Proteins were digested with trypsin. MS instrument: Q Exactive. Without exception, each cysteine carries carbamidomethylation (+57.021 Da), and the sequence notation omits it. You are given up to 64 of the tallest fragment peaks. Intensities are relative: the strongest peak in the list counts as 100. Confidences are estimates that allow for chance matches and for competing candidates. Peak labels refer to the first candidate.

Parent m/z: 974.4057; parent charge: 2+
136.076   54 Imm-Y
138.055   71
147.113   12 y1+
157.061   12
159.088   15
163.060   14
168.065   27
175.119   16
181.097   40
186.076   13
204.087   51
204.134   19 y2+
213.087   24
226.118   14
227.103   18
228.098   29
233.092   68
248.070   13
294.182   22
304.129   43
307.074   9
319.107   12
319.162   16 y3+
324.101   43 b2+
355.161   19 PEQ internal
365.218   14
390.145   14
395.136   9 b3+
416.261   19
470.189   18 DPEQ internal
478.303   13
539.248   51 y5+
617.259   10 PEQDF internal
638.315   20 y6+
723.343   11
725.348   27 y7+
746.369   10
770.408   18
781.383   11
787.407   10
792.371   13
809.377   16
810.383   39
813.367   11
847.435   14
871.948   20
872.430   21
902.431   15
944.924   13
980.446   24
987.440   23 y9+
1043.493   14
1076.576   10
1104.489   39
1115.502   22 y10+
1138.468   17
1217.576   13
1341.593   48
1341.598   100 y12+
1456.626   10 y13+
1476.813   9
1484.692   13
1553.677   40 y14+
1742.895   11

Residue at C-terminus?
K, lysine.

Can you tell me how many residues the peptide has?
17 residues long.

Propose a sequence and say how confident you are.
YCAPDPEQDFSVGYDGK (prob. 99%)

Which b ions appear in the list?
b2 and b3.

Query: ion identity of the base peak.
m/z 1341.598 = y12+; the last 12 residues (PEQDFSVGYDGK), charge 1+.

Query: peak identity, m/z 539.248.
That peak, m/z 539.248, is y5+: the last 5 residues (GYDGK), charge 1+.

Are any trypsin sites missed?
No.